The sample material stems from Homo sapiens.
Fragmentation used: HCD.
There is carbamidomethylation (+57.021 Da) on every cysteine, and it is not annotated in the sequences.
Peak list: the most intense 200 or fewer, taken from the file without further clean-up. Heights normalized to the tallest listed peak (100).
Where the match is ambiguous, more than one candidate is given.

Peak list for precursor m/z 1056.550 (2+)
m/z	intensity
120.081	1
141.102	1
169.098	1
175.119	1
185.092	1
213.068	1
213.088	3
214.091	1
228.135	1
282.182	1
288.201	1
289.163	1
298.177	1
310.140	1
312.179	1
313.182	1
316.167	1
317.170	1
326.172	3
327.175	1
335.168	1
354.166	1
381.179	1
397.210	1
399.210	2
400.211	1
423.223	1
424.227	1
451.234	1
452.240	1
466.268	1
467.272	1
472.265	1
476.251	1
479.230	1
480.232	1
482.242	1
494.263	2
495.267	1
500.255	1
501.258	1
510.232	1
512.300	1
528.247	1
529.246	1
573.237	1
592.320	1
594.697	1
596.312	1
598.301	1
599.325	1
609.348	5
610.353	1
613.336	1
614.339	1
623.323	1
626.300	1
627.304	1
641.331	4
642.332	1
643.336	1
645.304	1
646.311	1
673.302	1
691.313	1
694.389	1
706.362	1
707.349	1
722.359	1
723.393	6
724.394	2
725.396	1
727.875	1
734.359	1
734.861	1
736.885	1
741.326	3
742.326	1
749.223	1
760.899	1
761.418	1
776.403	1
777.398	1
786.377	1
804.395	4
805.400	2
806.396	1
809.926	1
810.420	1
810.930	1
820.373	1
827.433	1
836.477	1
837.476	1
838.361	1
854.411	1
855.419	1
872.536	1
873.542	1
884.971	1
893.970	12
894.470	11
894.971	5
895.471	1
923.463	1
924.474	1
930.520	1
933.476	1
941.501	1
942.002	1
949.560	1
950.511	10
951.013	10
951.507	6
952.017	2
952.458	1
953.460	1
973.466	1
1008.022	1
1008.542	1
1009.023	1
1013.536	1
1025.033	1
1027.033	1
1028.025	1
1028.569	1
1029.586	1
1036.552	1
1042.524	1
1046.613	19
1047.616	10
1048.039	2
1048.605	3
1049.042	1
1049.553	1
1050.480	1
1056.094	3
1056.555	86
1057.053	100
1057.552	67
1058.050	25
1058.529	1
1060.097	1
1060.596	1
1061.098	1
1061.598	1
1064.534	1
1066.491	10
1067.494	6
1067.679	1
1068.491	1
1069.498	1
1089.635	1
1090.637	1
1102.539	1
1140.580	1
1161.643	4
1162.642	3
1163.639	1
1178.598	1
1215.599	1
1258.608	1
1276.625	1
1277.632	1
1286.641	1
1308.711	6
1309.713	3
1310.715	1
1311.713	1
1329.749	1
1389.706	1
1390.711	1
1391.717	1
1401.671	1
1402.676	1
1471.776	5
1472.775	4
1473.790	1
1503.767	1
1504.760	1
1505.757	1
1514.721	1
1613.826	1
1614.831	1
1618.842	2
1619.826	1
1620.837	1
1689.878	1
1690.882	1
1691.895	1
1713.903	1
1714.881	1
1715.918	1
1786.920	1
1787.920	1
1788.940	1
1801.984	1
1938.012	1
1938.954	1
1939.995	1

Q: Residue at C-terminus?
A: R, arginine.

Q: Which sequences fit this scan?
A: PDLPAFYFDPLINPISHR (confidence 99%)

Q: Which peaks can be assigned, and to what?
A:
120.081: imm F
141.102: int(PA-CO)
169.098: int(PA)
175.119: y1+
185.092: a2+
213.088: b2+
214.091: b2+ 13C
228.135: int(IN)
282.182: int(LPA)
298.177: a3+
312.179: y2+
313.182: y2+ 13C
316.167: int(PAF)
317.170: int(PAF) 13C
326.172: b3+
327.175: b3+ 13C
397.210: int(DLPA)
399.210: y3+
400.211: y3+ 13C
423.223: b4+
424.227: b4+ 13C
466.268: a5+
467.272: a5+ 13C
476.251: b5-H2O+
479.230: int(PAFY)
480.232: int(PAFY) 13C
494.263: b5+
495.267: b5+ 13C
512.300: y4+
529.246: int(AFYF)
573.237: int(FYFD)
592.320: y5-NH3+
609.348: y5+
610.353: y5+ 13C
613.336: a6+
614.339: a6+ 13C
623.323: b6-H2O+
626.300: int(PAFYF)
627.304: int(PAFYF) 13C
641.331: b6+
642.332: b6+ 13C
643.336: b6+ 13C2
706.362: y6-NH3+
723.393: y6+
724.394: y6+ 13C
725.396: y6+ 13C2
727.875: y12-NH3++
741.326: int(PAFYFD)
742.326: int(PAFYFD) 13C
776.403: a7+
786.377: b7-H2O+
804.395: b7+
805.400: b7+ 13C
806.396: b7+ 13C2
809.926: y13++
836.477: y7+
837.476: y7+ 13C
884.971: y15-H2O++
893.970: y15++
894.470: y15++ 13C
894.971: y15++ 13C2
895.471: y15++ 13C3
941.501: y16-H2O++
942.002: y16-NH3++
949.560: y8+
950.511: y16++
951.013: y16++ 13C
951.507: y16++ 13C2
952.017: y16++ 13C3
1008.022: y17++
1029.586: y9-NH3+
1046.613: y9+
1047.616: y9+ 13C
1048.039: precursor-NH3++
1056.555: precursor++
1057.053: precursor++ 13C
1057.552: precursor++ 13C2
1058.050: precursor++ 13C3
1066.491: b9+
1067.494: b9+ 13C
1068.491: b9+ 13C2
1069.498: b9+ 13C3
1161.643: y10+
1162.642: y10+ 13C
1163.639: y10+ 13C2
1258.608: b11-H2O+
1276.625: b11+
1277.632: b11+ 13C
1308.711: y11+
1309.713: y11+ 13C
1310.715: y11+ 13C2
1311.713: y11+ 13C3
1389.706: b12+
1390.711: b12+ 13C
1391.717: b12+ 13C2
1471.776: y12+
1472.775: y12+ 13C
1473.790: y12+ 13C2
1503.767: b13+
1504.760: b13+ 13C
1505.757: b13+ 13C2
1618.842: y13+
1689.878: y14+
1690.882: y14+ 13C
1691.895: y14+ 13C2
1713.903: b15+
1786.920: y15+
1787.920: y15+ 13C

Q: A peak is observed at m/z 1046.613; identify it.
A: m/z 1046.613 represents y9+, namely the last 9 residues (PLINPISHR), charge 1+.